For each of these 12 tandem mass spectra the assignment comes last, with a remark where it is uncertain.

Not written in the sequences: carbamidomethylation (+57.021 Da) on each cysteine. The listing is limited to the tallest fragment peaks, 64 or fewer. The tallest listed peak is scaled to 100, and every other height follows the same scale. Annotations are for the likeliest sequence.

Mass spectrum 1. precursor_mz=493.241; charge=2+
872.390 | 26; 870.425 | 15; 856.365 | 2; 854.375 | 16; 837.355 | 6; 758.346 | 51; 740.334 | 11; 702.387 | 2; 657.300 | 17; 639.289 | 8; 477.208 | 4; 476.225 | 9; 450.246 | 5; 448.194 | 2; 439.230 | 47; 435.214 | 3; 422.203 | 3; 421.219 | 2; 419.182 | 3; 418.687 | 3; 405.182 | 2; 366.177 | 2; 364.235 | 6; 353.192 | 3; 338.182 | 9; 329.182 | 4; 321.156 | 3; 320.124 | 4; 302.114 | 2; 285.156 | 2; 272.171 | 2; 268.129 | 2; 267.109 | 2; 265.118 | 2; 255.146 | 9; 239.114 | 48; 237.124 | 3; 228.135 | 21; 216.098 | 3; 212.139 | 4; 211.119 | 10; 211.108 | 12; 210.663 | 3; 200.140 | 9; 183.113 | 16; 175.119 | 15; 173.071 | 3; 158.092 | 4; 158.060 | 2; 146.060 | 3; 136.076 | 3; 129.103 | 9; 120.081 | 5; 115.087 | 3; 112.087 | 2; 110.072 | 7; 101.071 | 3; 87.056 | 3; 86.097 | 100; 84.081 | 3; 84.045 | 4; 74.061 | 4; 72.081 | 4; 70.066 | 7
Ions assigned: nothing assigned
Peptide: unidentified

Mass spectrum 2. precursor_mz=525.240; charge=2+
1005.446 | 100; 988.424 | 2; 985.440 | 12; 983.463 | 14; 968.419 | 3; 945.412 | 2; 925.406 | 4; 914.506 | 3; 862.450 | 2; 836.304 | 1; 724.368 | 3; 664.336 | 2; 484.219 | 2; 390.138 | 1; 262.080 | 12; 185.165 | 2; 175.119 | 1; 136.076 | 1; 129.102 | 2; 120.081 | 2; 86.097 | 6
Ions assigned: nothing assigned
Peptide: no reliable match

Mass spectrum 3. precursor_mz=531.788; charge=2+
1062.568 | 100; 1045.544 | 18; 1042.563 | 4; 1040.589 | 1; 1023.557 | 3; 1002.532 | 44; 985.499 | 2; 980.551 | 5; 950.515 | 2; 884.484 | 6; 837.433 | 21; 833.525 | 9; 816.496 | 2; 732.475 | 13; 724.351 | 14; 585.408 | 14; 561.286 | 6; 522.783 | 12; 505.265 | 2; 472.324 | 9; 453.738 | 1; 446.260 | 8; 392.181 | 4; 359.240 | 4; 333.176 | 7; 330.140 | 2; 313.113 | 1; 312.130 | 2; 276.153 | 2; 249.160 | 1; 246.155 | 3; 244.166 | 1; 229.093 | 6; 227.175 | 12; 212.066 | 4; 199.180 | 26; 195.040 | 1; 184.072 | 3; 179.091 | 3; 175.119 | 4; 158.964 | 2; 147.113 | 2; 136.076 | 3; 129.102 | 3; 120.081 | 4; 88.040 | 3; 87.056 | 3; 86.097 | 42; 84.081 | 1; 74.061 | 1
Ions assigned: nothing assigned
Peptide: none found

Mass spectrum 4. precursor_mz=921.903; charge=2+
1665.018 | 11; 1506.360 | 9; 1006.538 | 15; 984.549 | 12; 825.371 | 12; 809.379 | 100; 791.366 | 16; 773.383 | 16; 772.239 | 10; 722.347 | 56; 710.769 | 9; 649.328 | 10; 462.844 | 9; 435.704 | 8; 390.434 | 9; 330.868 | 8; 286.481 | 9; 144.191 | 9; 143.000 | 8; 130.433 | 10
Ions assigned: nothing assigned
Peptide: none found

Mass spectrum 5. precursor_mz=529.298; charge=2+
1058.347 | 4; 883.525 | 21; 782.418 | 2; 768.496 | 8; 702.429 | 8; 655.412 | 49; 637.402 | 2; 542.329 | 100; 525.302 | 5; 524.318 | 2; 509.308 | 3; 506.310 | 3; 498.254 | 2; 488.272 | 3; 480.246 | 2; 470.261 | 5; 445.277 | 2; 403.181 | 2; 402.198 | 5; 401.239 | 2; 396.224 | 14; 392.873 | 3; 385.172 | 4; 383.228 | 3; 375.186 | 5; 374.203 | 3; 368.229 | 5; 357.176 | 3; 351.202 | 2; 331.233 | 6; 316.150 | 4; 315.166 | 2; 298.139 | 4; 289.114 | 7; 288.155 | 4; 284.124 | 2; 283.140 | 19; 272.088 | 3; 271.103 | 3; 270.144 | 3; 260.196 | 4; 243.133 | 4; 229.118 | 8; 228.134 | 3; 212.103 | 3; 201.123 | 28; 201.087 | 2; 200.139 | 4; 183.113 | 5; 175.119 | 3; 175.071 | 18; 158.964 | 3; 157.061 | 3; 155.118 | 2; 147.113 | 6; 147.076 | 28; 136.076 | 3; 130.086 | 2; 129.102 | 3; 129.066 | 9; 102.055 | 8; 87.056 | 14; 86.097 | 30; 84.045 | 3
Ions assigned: {"147.11": "y(1) +K", "201.12": "b(2) +SL", "401.24": "b(4) +VT", "488.27": "b(5) +S", "129.10": "y(1)-H2O", "130.09": "y(1)-NH3", "183.11": "b(2)-H2O", "383.23": "b(4)-H2O", "470.26": "b(5)-H2O", "86.10": "imm L/I", "136.08": "imm Y"}
Peptide: SLVTSFIYK
Certainty: about even

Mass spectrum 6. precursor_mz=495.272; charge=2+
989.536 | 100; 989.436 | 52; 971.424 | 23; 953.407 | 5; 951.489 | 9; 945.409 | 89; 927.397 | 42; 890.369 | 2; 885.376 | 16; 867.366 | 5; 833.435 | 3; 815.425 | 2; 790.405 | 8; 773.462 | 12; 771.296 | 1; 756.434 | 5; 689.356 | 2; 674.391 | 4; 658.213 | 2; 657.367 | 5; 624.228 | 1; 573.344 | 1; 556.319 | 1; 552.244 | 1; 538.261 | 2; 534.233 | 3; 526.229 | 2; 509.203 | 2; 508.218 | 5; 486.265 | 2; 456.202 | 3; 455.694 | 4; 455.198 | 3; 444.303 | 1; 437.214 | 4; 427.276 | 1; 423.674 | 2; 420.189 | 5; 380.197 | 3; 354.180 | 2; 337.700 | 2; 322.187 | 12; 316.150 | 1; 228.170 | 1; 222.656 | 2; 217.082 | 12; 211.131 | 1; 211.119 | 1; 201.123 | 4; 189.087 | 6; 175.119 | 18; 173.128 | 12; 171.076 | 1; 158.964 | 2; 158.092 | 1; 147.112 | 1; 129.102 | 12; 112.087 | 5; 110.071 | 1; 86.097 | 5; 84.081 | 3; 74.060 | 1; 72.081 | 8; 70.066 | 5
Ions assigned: {"175.12": "y(1) +R", "444.30": "y(3) +LR", "573.34": "y(4) +E", "674.39": "y(5) +T", "337.70": "y(5)^2", "773.46": "y(6) +V", "217.08": "b(2) +SE", "316.15": "b(3) +V", "815.43": "b(7)", "158.09": "y(1)-NH3", "427.28": "y(3)-NH3", "556.32": "y(4)-NH3", "657.37": "y(5)-NH3", "756.43": "y(6)-NH3", "189.09": "a(2)", "486.27": "precursor-H2O^2", "989.54": "precursor", "72.08": "imm V", "74.06": "imm T", "86.10": "imm L/I", "112.09": "imm R-NH3"}
Peptide: SEVTELRR
Certainty: highly likely
Calculated monoisotopic mass: 988.5302 Da
Species: Homo sapiens

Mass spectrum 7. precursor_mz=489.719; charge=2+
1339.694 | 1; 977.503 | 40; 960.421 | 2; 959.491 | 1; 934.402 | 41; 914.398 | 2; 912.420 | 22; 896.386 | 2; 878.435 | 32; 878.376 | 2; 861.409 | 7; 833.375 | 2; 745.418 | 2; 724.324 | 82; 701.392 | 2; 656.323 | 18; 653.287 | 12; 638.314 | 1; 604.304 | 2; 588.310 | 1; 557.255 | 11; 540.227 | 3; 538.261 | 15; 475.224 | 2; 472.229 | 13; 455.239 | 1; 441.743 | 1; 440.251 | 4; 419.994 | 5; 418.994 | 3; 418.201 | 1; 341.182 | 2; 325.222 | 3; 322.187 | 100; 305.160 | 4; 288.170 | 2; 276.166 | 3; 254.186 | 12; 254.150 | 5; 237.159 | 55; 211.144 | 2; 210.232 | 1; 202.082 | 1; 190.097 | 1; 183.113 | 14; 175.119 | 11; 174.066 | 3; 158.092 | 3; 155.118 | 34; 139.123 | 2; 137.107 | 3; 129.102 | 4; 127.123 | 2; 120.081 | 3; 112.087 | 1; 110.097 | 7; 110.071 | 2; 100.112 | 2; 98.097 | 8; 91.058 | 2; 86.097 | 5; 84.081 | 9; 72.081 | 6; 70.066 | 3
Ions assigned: nothing assigned
Peptide: no reliable match

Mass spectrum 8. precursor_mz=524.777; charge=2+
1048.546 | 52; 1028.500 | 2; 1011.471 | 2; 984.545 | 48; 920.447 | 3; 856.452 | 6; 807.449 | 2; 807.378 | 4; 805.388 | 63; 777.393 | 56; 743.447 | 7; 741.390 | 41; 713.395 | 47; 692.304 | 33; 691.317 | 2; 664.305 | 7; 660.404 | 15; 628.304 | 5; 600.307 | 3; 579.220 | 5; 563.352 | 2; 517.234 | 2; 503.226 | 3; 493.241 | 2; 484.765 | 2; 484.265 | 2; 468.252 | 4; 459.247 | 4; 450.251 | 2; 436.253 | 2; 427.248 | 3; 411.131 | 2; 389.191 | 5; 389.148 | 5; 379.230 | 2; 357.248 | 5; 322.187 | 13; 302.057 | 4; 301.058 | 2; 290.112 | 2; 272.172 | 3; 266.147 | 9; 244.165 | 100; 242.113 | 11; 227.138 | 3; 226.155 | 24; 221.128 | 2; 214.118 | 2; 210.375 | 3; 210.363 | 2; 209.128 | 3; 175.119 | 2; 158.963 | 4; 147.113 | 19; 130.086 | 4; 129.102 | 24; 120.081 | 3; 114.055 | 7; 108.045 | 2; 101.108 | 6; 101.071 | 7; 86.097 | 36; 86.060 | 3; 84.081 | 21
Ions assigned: nothing assigned
Peptide: unassigned

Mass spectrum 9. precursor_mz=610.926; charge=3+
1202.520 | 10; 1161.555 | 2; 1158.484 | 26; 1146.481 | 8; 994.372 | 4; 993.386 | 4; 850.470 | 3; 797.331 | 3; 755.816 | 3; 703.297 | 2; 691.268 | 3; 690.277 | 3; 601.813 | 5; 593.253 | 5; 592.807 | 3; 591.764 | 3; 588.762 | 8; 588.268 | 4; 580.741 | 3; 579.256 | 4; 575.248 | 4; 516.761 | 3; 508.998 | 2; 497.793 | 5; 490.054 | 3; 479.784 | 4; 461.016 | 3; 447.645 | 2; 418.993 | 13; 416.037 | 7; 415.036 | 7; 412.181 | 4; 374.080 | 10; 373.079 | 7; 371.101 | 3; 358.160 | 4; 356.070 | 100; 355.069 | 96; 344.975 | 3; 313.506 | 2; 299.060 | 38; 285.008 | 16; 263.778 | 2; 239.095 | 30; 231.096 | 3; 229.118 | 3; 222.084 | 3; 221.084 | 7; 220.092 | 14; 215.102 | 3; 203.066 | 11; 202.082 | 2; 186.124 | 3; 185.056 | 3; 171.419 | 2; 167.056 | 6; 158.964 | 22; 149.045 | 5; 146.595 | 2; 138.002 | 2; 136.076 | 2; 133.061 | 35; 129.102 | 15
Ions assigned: {"133.06": "y(1) +N", "220.09": "y(2) +S", "593.25": "b(5)", "994.37": "b(10)", "755.82": "b(15)^2", "202.08": "y(2)-H2O", "203.07": "y(2)-NH3", "412.18": "b(4)-H2O", "575.25": "b(5)-H2O", "690.28": "b(6)-H2O", "703.30": "b(14)-H2O^2", "797.33": "b(16)-H2O^2", "136.08": "imm Y"}
Peptide: EGKDYDGGDGKVDSSTSN
Certainty: highly likely
Calculated monoisotopic mass: 1829.7551 Da
Species: Candidatus Nitrosocaldus

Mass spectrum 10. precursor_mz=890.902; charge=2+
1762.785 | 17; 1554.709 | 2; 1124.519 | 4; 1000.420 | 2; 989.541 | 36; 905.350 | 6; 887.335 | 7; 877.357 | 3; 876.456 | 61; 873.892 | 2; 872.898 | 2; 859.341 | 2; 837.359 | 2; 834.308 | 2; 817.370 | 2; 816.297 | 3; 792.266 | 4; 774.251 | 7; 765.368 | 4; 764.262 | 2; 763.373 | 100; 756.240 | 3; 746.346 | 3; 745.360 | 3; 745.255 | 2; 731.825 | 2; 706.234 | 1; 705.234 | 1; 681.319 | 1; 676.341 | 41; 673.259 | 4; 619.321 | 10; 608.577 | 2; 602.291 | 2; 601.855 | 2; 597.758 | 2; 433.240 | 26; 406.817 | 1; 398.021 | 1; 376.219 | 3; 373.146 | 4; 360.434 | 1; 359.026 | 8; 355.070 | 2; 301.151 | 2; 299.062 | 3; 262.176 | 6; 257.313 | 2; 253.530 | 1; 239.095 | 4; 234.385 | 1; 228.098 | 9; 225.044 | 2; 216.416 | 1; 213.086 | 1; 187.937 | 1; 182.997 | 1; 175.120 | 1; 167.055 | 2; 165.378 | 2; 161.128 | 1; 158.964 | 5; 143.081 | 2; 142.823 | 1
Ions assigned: nothing assigned
Peptide: none found

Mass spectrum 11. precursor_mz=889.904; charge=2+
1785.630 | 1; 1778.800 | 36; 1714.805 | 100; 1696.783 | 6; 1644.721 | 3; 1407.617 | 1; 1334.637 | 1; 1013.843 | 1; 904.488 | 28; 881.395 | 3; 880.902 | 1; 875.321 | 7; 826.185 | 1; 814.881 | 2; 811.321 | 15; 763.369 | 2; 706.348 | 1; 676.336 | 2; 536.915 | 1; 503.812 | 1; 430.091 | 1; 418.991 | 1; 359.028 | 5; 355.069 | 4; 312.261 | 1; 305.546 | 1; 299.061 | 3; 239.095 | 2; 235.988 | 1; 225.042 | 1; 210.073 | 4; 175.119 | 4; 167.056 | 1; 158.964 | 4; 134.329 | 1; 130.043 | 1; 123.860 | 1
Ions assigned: nothing assigned
Peptide: no reliable match

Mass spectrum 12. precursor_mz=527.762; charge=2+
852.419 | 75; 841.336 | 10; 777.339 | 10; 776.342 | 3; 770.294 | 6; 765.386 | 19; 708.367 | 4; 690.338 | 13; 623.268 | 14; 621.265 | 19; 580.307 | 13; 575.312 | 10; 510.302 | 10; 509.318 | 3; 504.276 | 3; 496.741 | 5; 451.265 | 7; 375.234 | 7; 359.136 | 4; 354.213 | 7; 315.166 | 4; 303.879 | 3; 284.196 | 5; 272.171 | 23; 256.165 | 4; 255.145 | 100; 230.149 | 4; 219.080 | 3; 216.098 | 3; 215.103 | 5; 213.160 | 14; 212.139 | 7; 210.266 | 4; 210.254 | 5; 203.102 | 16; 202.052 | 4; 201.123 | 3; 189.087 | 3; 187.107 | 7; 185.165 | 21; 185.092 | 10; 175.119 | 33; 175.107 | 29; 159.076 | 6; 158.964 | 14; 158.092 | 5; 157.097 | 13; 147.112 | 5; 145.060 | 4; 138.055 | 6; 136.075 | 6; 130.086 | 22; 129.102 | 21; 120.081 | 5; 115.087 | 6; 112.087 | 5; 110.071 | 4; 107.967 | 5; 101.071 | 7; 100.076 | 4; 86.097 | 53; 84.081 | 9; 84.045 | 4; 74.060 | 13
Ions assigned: nothing assigned
Peptide: unknown

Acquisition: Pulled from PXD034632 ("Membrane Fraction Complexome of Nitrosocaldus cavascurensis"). The analysed material came from Candidatus Nitrosocaldus cavascurensis. The study investigates the subunit composition of the archaeal ammonia monooxygenase (AMO) complex using blue-native PAGE complexome profiling of membrane protein complexes. This dataset covers the thermophilic ammonia-oxidizing archaeon Nitrosocaldus cavascurensis, grown as a bioreactor batch culture; selected gel bands from one membrane preparation were analysed by mass spectrometry. Membranes isolated by ultracentrifugation, solubilized with DDM, separated on 3-12% blue-native PAGE; bands excised, reduced, alkylated, trypsin digested, StageTip desalted; nanoLC (UltiMate 3000) Q Exactive HF-X, HCD, label-free. Proteolytic enzyme: trypsin. Processing: isotope clusters collapsed and converted to charge 1; other peaks left as measured.